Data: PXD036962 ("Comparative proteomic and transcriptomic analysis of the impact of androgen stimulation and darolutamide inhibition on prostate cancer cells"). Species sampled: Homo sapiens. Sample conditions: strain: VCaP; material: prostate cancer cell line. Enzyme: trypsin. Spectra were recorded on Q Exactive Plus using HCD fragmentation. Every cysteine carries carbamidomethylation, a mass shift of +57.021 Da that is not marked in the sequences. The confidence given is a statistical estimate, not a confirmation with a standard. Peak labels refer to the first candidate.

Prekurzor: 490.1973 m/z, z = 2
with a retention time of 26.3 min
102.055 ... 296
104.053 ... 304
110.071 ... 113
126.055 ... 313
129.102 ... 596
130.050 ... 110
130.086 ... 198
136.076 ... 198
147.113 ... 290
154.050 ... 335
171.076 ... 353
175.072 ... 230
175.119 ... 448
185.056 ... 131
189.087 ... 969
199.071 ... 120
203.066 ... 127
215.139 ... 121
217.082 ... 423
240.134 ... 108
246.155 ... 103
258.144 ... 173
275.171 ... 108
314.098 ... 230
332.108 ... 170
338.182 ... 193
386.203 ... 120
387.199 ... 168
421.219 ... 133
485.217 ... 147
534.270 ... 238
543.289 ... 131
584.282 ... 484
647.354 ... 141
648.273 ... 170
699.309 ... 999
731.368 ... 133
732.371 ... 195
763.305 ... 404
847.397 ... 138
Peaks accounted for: 175.119 y1+ +R | 338.182 y2+ +Y | 485.217 y3+ +M[Oxidation] | 763.305 y5+ +DY | 217.082 b2+ +SE | 332.108 b3+ +D | 421.219 y3-CH4SO+ | 584.282 y4-CH4SO+ | 699.309 y5-CH4SO+ | 199.071 b2-H2O+ | 314.098 b3-H2O+ | 189.087 a2+ | 102.055 imm E | 104.053 imm M | 136.076 imm Y
ID: SEDYM[Oxidation]YR
Chance of being right: 99%
Modifications: oxidation on M5 | Elemental formula: C41H58N10O16S | Calculated monoisotopic mass: 978.3753 Da | Precursor error: +4.8 ppm | Explained intensity: 53% | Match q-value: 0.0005 | Residues whose order the peaks leave open: S1-E2